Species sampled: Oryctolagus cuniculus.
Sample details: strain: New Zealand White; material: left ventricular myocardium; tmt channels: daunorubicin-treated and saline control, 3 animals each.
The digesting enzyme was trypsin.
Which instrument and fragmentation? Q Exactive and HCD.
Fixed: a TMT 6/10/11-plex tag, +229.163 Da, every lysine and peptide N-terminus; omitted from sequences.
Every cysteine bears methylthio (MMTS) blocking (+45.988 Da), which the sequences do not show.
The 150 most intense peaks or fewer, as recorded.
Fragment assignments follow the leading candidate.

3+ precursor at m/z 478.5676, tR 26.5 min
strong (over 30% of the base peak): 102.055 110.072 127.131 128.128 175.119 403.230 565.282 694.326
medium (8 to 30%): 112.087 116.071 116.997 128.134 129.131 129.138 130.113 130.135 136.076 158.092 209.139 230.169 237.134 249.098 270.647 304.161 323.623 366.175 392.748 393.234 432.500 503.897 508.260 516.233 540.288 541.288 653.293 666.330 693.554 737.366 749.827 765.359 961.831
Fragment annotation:
175.119: y1 +R
304.161: y2 +E
403.230: y3 +V
540.288: y4 +H
270.647: y4++
393.234: b1 +Y
508.260: b2 +N[Deamidated]
565.282: b3 +G
694.326: b4 +E
765.359: b5 +A
516.233: b7++ +EH
158.092: y1-NH3
666.330: a4
737.366: a5
209.139: internal-HV-CO
237.134: internal-HV
366.175: internal-EHV
102.055: E immonium
110.072: H immonium
112.087: R-NH3 immonium
136.076: Y immonium
230.169: whole tag
127.131: tag reporter
128.128: tag reporter
128.134: tag reporter
129.131: tag reporter
129.138: tag reporter
130.135: tag reporter
541.288: y4 isotope
Peptide matches:
1. YN[Deamidated]GEAEHVER (secure)
PTMs: deamidation on N2; Error: +1.7 ppm; Share of listed intensity explained: 88%; Cleavages seen: 9 of 9; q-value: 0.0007; Source protein: Delta(14)-sterol reductase LBR (LBR, G1SCZ4); Taxon: Oryctolagus cuniculus; Observed mass: 1432.681 Da